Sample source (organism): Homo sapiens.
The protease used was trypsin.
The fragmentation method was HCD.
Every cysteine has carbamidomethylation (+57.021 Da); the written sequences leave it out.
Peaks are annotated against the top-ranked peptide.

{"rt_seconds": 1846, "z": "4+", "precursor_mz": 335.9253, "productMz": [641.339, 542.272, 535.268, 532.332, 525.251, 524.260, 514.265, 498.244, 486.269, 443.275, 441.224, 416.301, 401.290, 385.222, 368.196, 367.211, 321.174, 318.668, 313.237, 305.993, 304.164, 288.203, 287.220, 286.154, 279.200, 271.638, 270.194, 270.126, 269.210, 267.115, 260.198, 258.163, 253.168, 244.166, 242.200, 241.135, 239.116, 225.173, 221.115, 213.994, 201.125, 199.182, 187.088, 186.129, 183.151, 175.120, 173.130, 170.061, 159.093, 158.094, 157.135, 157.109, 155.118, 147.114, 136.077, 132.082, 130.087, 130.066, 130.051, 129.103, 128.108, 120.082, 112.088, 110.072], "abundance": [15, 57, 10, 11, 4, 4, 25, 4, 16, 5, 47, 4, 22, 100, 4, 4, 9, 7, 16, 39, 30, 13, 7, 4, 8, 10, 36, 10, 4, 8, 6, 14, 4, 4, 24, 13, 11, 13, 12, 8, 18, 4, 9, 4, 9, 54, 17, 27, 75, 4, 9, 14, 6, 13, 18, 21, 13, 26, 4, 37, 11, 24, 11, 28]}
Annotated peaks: 175.120 -> y1 +R, 304.164 -> y2 +E, 441.224 -> y3 +H, 221.115 -> y3 2+, 542.272 -> y4 +T, 271.638 -> y4 2+, 641.339 -> y5 +V, 321.174 -> y5 2+, 270.194 -> b2 +RL, 385.222 -> b3 +D, 514.265 -> b4 +E, 157.109 -> y1-H2O, 158.094 -> y1-NH3, 286.154 -> y2-H2O, 524.260 -> y4-H2O, 253.168 -> b2-NH3, 367.211 -> b3-H2O, 368.196 -> b3-NH3, 242.200 -> a2, 486.269 -> a4, 173.130 -> int. VT-CO, 201.125 -> int. VT, 239.116 -> int. TH, 110.072 -> Imm-H, 112.088 -> Imm-R-NH3, 159.093 -> Imm-W
Suggested sequence: RLDEWVTHER [high]
PTMs: none
Calculated monoisotopic mass: 1339.6633 Da
Precursor error: +6.5 ppm
Matched intensity: 58%
Backbone bonds with an ion: 8 of 9
From protein: Histone acetyltransferase KAT5 (KAT5, Q92993)
Location: 53-62
Observed mass: 1339.672 Da
Order taken from the database: R1-L2